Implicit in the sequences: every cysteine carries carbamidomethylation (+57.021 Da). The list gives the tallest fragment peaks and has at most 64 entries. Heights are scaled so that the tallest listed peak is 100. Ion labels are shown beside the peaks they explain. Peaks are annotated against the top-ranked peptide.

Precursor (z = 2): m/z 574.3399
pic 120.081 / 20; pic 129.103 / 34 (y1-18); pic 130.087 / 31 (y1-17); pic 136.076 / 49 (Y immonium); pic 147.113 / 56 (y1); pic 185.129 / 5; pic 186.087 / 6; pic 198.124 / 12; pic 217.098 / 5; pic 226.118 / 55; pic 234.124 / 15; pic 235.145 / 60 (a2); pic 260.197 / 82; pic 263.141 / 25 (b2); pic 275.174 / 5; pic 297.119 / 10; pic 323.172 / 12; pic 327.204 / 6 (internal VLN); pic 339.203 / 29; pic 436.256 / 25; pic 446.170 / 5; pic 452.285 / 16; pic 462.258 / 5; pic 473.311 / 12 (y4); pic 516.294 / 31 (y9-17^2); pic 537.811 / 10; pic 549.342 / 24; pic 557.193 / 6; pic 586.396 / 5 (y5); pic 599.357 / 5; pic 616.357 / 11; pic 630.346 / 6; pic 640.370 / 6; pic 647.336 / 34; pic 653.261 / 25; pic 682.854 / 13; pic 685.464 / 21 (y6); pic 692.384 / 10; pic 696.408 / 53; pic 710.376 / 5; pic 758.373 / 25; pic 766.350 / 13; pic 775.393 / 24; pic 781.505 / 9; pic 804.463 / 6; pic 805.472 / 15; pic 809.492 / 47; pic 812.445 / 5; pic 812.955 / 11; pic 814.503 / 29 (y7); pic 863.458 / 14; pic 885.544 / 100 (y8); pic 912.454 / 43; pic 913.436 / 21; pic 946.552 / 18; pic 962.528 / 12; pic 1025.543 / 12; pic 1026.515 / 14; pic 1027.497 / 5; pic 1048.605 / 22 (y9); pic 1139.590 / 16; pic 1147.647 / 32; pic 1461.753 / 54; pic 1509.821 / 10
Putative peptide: VYAEVLNLVK
Reliability: very strong, 98%
Formula: C54H90N12O15
Share of listed intensity explained: 34%
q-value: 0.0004
From protein: Kelch-like protein 40b (LOC113498771, A0A7E5W279)
Taxon: Trichoplusia ni
Neutral mass: 1146.665 Da
Order not fixed by the main ion series: N7-V9

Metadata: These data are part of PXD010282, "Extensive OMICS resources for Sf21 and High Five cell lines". Organisms in this study: Spodoptera frugiperda and Trichoplusia ni. Experimental condition: strain: High Five; material: cells; extract: tryptic peptides, high pH reversed-phase prefractionated; method: MaxQuant Andromeda peak list, HCD FTMS. Proteins were proteolysed with trypsin. Multiply charged fragments may be listed at their singly charged m/z, since the data were charge-deconvoluted.